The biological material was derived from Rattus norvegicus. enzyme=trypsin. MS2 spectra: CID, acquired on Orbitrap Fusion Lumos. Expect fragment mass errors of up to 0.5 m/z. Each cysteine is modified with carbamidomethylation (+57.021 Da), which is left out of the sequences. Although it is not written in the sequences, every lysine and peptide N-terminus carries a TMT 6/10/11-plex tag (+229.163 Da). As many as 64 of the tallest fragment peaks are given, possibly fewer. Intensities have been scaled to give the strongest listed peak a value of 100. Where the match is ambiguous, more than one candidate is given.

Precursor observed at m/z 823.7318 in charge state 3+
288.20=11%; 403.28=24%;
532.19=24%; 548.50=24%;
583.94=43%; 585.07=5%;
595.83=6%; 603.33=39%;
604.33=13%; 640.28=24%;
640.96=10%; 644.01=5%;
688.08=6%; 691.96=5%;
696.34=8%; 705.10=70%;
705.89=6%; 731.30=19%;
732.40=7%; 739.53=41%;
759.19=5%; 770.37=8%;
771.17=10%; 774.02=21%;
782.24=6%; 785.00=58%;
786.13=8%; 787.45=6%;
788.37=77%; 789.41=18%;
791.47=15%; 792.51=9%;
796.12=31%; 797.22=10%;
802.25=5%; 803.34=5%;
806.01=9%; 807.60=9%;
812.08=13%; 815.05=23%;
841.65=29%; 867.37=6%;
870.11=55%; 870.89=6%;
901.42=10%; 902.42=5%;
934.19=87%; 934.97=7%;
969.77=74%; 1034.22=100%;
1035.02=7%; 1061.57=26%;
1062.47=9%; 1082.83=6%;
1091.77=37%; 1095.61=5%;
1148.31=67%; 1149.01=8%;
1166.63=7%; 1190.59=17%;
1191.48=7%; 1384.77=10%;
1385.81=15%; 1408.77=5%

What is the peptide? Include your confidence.
1. HLDGENEAALECLGQAEDLR, probability 99%

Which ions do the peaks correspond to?
- y2, 288.20
- y3, 403.28
- y4, 532.19
- b8²⁺, 548.50
- b9²⁺, 583.94
- y10²⁺, 595.83
- y5, 603.33
- y5 isotope, 604.33
- b10²⁺, 640.28
- y12²⁺, 688.08
- b11²⁺, 705.10
- y6, 731.30
- y6 isotope, 732.40
- y7-H2O, 770.37
- b12²⁺, 785.00
- y7, 788.37
- y7 isotope, 789.41
- b13²⁺, 841.65
- b14²⁺, 870.11
- y8, 901.42
- y8 isotope, 902.42
- b15²⁺, 934.19
- b16²⁺, 969.77
- b17²⁺, 1034.22
- y9, 1061.57
- y9 isotope, 1062.47
- b18²⁺, 1091.77
- b8, 1095.61
- b19²⁺, 1148.31
- b9, 1166.63
- y10, 1190.59
- y10 isotope, 1191.48
- b11, 1408.77

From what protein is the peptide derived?
Interferon-induced protein with tetratricopeptide repeats 3 (Ifit3, A0ABK0M1M6), residues 116 to 135.